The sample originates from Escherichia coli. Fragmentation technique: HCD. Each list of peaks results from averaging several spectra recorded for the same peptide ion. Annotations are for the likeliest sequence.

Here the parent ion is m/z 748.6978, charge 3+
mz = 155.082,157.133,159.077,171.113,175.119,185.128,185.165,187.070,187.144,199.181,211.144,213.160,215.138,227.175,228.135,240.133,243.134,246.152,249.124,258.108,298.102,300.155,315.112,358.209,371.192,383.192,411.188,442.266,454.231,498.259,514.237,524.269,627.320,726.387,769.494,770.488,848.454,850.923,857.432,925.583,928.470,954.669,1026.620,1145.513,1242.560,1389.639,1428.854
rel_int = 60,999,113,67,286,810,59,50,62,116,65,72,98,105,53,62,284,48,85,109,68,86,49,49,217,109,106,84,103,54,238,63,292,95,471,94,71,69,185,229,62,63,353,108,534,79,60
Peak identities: 175.12 (y1 +R); 514.24 (y4 +SHD); 627.32 (y5 +I); 857.43 (y7 +MV); 928.47 (y8 +A); 1145.51 (y10 +GC[Carbamidomethyl]); 1242.56 (y11 +P); 1389.64 (y12 +F); 185.13 (b2 +AL); 411.19 (b4-H2O); 157.13 (a2); 155.08 (int. PG); 159.08 (int. N[Deamidated]A-CO); 185.17 (int. VI-CO); 187.07 (int. N[Deamidated]A); 199.18 (int. LL-CO); 213.16 (int. VI); 215.14 (int. LE-CO); 227.18 (int. LL); 243.13 (int. LE); 300.16 (int. N[Deamidated]AL); 315.11 (int. PGC[Carbamidomethyl])
What it could be:
#1 ALEN[Deamidated]ALLEFPGC[Carbamidomethyl]AMVISHDR - secure
Formula: C97H154N26O31S2
Monoisotopic mass: 2243.0715 Da
Cleavages seen: 9 of 19
Protein match: Energy-dependent translational throttle protein EttA (ettA, P0A9W3)
Residues: 482-501
Order not fixed by the main ion series: A1-L2, E3-E8, G11-C12, M14-V15, S17-D19